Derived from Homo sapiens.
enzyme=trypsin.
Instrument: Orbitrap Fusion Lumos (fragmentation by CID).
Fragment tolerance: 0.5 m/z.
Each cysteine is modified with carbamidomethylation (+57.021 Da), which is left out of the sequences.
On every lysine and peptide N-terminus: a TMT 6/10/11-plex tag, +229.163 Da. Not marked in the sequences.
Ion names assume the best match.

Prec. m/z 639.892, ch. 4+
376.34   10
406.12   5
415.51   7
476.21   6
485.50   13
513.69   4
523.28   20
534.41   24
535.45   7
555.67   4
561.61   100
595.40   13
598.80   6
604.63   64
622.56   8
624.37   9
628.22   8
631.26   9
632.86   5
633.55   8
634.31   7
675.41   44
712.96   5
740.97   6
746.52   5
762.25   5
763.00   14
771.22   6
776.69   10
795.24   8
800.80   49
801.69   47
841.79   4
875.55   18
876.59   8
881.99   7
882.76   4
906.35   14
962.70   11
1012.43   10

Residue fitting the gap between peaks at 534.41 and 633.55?
The peaks are 99.14 apart, matching valine (V) with residue mass 99.07.

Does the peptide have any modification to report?
No reportable modification.

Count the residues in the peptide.
16 amino acid residues.

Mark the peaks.
y4 534.41, y5 +V 633.55, y6 +I 746.52, y7 +E 875.55, b5^2 622.56, b8^3 +PLL 523.28, b9^2 +D 841.79, b9^3 561.61, b10^2 +E 906.35, b10^3 604.63, b11^2 +I 962.70, b12^2 +V 1012.43, b12^3 675.41, b15^3 +PVY 795.24, y4 isotope 535.45, y7 isotope 876.59

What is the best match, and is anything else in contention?
KNANKPLLDEIVPVYR
How sure: 99%
Next best: none

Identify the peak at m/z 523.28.
The ion observed at m/z 523.28 is b8^3. It represents the first 8 residues (KNANKPLL), charge 3+.

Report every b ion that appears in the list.
b5, b8, b9, b10, b11, b12 and b15.

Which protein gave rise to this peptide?
Golgi resident protein GCP60 (ACBD3, Q9H3P7), residues 469 to 484.

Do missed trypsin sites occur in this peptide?
The number of missed sites is 1: after K1.